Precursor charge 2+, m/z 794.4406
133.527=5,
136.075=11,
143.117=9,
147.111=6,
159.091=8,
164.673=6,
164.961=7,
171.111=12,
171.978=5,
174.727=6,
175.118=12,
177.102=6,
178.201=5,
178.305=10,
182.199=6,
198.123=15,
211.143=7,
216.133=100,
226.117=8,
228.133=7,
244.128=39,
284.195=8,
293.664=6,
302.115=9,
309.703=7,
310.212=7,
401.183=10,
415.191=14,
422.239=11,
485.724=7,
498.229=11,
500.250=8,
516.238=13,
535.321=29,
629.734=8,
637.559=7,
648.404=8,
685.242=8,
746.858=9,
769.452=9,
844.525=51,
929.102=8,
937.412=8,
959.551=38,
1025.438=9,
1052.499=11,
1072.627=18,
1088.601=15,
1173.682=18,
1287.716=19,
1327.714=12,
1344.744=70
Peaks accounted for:
216.133 a2
1344.744 y12
844.525 y7
244.128 b2
959.551 y8
535.321 y4
1287.716 y11
1072.627 y9
1173.682 y10
415.191 b4
516.238 b5
1327.714 y12-NH3
498.229 b5-H2O
422.239 y3
226.117 b2-H2O
648.404 y5
310.212 int PVI
147.111 y1
Best match: (cam)-SVGNTIDPVILFQK (possible)
Precursor neutral mass: 1586.867 Da

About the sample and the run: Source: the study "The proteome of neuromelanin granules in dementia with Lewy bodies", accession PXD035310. Biological source: Homo sapiens. The proteins had been digested by trypsin. Fragmentation by HCD; spectra measured on Orbitrap Fusion Lumos.